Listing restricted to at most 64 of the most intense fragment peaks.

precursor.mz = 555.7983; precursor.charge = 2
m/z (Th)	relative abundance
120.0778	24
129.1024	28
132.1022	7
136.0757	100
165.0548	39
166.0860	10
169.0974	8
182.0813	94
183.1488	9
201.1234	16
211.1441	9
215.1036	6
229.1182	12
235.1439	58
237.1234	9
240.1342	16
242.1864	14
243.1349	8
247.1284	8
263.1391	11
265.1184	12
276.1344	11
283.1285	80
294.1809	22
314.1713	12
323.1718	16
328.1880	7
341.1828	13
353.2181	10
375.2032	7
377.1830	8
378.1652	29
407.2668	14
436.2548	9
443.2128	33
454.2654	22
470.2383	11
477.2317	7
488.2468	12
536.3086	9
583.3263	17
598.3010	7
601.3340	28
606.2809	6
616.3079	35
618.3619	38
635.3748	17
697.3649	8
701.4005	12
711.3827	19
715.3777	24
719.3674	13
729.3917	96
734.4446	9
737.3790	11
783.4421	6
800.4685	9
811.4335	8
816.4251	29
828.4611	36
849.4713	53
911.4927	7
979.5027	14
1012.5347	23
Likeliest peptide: LPAATFQVTY [0.99]
Formula: C53H79N11O15
Theoretical neutral mass: 1109.5757 Da
Precursor error: +5.7 ppm
Residues the ladder does not order: L1-P2
Marked peaks: y1 = 182.0813, y2 = 283.1285, b2 = 211.1441, b4 = 353.2181, b5 = 454.2654, b6 = 601.3340, b7 = 729.3917, b8 = 828.4611, y2-H2O = 265.1184, b5-H2O = 436.2548, b6-H2O = 583.3263, b7-H2O = 711.3827, b8-NH3 = 811.4335, b9-H2O = 911.4927, a2 = 183.1488, a7 = 701.4005, a8 = 800.4685, int. PA = 169.0974, int. VT = 201.1234, int. PAA = 240.1342, int. FQ = 276.1344, int. PAAT = 341.1828, int. FQV = 375.2032, int. TFQ = 377.1830, int. PAATF = 488.2468, int. PAATFQ = 616.3079, imm Y = 136.0757
Apparently also in the isolation window: VYDVVELKF/2 at m/z 556.31, with y1 = 166.0860, b2 = 263.1391, y2 = 294.1809, b3 = 378.1652, y3 = 407.2668, b4 = 477.2317, y4 = 536.3086, y5 = 635.3748, y6 = 734.4446, y7 = 849.4713, y8 = 1012.5347

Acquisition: The sample is from Homo sapiens. Sample details: strain: C1R.B*35:01; material: B-lymphoblastoid cells; genotype: transfected with HLA-B*35:01; treatment: uninfected; extract: HLA class I peptides immunopurified with W6/32 antibody; fraction: pool 2. No protease was added before measurement. Mass spectrometer used: Q Exactive.